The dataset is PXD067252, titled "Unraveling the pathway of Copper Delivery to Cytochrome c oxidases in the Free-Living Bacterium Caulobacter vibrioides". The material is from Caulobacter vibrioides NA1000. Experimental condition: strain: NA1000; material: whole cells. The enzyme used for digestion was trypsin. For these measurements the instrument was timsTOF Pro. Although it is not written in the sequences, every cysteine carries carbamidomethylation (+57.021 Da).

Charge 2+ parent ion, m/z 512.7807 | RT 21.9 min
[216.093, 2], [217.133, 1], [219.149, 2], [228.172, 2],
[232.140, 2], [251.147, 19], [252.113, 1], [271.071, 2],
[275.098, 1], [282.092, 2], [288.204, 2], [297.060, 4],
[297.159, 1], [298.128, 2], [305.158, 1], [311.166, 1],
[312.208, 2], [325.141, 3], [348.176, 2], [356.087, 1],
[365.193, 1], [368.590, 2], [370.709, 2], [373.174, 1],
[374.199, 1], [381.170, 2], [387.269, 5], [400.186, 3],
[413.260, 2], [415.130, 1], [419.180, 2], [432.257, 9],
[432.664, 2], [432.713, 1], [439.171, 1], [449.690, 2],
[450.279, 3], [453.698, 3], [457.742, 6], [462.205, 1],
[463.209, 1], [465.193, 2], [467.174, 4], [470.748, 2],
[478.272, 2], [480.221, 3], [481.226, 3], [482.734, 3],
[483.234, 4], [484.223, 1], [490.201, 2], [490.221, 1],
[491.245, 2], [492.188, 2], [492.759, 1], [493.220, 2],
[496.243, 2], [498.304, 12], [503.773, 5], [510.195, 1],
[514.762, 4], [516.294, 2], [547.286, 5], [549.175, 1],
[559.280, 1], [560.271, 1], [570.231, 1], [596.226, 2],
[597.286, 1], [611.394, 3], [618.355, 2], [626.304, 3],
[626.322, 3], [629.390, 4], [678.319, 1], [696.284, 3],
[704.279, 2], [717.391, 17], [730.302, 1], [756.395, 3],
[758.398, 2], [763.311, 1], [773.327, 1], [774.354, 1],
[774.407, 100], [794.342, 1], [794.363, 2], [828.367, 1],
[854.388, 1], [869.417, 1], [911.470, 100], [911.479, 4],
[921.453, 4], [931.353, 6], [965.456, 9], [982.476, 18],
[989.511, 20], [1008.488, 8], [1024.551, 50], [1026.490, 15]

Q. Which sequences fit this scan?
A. {"IHGGLDSIGR": "high"}

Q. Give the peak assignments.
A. y2 at 232.140, b2 at 251.147, b6++ at 297.159, b4 at 365.193, int GLDS at 373.174, y4 at 432.257, a5 at 450.279, b5 at 478.272, p-H2O++ at 503.773, y5 at 547.286, y7 at 717.391, y8-H2O at 756.395, y8 at 774.407, y9 at 911.470, p at 1024.551

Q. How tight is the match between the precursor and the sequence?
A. Error in ppm: +0.7 (calculated m/z 512.7803).

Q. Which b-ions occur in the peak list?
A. b2, b4, b5 and b6.